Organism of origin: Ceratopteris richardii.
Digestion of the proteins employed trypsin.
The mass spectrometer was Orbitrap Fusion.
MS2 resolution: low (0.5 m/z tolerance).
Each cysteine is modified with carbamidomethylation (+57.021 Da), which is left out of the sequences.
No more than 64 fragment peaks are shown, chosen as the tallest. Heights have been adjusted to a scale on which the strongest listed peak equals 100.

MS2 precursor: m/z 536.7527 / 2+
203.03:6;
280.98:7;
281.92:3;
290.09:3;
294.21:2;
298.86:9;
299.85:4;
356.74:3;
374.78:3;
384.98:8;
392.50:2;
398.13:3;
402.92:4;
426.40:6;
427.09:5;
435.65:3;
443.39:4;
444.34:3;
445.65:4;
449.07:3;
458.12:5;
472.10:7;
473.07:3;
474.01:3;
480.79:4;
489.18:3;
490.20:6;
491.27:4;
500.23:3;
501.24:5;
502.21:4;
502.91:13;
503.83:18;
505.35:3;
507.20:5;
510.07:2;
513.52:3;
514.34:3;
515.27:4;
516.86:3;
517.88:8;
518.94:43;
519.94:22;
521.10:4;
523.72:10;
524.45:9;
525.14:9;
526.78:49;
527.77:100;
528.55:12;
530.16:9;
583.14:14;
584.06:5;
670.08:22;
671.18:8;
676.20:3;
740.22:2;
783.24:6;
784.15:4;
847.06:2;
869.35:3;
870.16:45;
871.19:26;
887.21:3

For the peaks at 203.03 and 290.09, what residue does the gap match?
Delta = 87.06; match: serine (S) (residue mass 87.03).

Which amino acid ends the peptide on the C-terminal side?
Lysine, symbol K.

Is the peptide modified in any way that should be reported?
Negative.

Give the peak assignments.
583.14: y5
670.08: y6 +S
783.24: y7 +L
870.16: y8 +S
203.03: b2 +AM
290.09: b3 +S
490.20: b5 +LS
676.20: b7 +GE
384.98: b4-H2O
472.10: b5-H2O
527.77: prec-H2O++
473.07: b5-H2O isotope
584.06: y5 isotope
671.18: y6 isotope
784.15: y7 isotope
871.19: y8 isotope

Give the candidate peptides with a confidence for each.
AMSLSGESYK - 0.99

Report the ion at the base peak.
At m/z 527.77 the ion is prec-H2O++, which denotes the whole peptide after loss of water.